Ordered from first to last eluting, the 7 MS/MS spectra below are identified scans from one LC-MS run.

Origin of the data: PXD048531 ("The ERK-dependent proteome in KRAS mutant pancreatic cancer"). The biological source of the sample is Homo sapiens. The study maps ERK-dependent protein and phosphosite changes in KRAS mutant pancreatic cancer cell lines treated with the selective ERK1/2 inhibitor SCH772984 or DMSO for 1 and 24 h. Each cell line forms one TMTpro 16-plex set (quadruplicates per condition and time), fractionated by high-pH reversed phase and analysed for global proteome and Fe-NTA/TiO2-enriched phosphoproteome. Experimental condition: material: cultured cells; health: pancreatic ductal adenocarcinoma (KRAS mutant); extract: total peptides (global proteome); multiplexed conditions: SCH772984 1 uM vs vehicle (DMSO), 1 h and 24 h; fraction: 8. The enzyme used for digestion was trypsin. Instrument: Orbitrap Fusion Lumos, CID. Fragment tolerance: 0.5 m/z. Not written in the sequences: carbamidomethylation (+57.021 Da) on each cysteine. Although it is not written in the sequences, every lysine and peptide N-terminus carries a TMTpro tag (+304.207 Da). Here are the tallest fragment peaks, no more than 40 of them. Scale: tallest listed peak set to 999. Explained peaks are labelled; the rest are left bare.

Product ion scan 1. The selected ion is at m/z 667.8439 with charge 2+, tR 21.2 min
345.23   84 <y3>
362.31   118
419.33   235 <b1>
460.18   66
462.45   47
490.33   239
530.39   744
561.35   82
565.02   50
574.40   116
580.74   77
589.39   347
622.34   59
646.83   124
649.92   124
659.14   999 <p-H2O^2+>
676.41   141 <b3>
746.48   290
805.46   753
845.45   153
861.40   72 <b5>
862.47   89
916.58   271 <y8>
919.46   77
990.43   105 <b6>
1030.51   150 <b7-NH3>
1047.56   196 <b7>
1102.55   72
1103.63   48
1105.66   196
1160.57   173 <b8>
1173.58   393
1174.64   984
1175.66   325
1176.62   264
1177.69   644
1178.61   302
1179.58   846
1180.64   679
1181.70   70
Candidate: NPCGQEGLR
Match probability: 0.99
Could also be: n/a

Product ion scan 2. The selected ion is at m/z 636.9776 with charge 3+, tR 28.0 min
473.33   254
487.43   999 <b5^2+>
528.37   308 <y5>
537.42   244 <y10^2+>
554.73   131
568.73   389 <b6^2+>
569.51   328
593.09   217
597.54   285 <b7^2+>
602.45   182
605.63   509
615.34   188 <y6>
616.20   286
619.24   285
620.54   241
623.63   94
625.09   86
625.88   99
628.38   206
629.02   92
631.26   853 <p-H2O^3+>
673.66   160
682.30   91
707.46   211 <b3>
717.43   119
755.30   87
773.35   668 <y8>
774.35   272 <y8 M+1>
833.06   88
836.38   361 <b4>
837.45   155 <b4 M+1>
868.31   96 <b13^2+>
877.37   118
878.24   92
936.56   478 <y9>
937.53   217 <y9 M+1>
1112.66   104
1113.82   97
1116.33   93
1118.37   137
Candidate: CLEEHYGTSPGQAR
Match probability: 0.99
Could also be: n/a

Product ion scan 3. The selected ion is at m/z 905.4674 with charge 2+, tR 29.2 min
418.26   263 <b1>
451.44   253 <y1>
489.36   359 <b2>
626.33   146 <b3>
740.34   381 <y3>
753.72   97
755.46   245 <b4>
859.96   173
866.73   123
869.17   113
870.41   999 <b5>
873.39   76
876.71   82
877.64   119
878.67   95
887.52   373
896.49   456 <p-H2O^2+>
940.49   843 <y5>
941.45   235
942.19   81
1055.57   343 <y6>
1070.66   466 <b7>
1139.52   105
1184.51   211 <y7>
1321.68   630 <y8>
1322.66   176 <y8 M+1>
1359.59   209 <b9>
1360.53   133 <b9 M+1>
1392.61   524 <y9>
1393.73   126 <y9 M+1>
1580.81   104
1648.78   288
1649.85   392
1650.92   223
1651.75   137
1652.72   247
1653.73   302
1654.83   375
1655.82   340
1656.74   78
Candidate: LAHEDAECEK
Match probability: 0.99
Could also be: n/a

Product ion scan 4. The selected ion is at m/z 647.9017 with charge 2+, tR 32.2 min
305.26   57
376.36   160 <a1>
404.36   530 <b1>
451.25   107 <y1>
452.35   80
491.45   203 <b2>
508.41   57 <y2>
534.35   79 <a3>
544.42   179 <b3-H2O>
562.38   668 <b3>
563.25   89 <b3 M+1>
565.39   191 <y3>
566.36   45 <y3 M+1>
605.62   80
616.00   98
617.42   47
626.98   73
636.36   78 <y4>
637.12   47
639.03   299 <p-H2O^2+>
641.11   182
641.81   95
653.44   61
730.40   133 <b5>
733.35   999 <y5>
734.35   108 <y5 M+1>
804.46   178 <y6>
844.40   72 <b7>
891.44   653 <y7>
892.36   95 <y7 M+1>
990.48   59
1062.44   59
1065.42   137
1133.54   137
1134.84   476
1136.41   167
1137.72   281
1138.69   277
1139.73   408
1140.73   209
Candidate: VSAPAGGK
Match probability: 0.99
Could also be: n/a

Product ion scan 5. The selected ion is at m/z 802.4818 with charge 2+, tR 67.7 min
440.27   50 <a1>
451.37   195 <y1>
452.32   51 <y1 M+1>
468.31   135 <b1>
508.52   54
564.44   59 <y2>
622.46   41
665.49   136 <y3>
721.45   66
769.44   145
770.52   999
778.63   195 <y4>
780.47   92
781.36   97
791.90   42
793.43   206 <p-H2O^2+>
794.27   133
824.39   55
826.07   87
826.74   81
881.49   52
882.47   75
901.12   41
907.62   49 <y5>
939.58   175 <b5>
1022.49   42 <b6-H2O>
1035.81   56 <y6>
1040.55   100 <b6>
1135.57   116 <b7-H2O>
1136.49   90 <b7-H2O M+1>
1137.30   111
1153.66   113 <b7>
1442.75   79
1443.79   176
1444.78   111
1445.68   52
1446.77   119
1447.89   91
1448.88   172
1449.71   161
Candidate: YTQELTLK
Match probability: 0.99
Could also be: n/a

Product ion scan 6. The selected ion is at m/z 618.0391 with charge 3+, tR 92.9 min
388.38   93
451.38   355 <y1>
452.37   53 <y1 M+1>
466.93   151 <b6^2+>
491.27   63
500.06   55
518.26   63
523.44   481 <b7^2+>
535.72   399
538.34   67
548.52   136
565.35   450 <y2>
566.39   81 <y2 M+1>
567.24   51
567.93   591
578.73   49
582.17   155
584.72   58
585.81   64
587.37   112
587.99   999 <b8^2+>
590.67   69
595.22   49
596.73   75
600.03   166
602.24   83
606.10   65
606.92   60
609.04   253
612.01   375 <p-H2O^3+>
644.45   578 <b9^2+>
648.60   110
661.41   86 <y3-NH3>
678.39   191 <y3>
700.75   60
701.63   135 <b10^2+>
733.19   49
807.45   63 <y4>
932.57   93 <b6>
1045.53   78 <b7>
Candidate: ISQLDALELNK
Match probability: 0.99
Could also be: n/a

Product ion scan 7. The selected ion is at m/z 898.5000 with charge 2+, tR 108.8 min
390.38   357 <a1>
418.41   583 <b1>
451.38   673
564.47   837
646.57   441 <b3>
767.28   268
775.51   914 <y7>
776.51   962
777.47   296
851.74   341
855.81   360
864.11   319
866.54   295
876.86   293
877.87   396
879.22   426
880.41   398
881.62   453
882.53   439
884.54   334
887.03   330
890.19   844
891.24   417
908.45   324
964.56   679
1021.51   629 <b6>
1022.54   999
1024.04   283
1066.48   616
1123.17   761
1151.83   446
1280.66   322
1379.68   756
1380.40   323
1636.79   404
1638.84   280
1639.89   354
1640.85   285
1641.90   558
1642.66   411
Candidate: IVEMEDVGLLFAR
Match probability: 0.90
Could also be: n/a